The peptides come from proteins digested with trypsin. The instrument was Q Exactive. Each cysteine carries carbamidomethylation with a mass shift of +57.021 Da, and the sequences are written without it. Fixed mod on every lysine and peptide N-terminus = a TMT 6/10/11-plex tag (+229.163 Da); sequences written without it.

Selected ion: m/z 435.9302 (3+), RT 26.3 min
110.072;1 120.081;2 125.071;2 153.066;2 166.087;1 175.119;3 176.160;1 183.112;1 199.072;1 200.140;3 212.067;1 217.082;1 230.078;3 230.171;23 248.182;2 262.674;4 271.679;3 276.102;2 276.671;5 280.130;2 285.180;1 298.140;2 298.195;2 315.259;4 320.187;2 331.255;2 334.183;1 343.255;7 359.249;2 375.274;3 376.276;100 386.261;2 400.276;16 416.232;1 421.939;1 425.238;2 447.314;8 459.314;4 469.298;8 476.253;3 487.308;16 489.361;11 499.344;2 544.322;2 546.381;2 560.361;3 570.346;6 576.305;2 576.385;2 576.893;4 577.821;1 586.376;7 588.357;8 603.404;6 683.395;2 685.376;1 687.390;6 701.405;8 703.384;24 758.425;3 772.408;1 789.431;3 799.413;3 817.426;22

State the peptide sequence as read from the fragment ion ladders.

Given a precursor m/z of 435.9302 and a charge of 3+, the neutral mass equals 1304.769 Da.

In the y series, reading runs from the C-terminus and begins at water plus a proton (19.018):
y1 376.276: +357.258 = K(+229.16)
y2 489.361: +113.085 = L/I
y3 603.404: +114.043 = N
Gap between the last y ion and the whole peptide (MH+): 702.37 = residues not identified by this step

The b-ion series, read from the N-terminus, with a start of 1.007 (one proton):
b1 343.255: +342.248 = L/I with the terminal +229.16
b2 400.276: +57.021 = G
b3 487.308: +87.032 = S
b4 588.357: +101.049 = T
b5 703.384: +115.027 = D
b6 817.426: +114.042 = N
Between the last b ion and the whole peptide (MH+ - H2O): 470.34 = a gap consistent with K(+229.16) + L/I

The peptide assignment is IGSTDNIK, for which the calculated mass is 1304.771 Da. The steps do not tell L from I, so the letters chosen there are not shown by the ladders.

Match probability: 0.99
Matched peaks: 199.072: internal-TD-H2O, 217.082: internal-TD, 230.078: internal-DN, 230.171: whole tag, 315.259: a1, 343.255: b1, 359.249: y1-NH3, 376.276: y1, 400.276: b2, 459.314: a3, 469.298: b3-H2O, 487.308: b3, 489.361: y2, 560.361: a4, 570.346: b4-H2O, 586.376: y3-NH3, 588.357: b4, 603.404: y3, 685.376: b5-H2O, 701.405: y4-NH3, 703.384: b5, 789.431: a6, 799.413: b6-H2O, 817.426: b6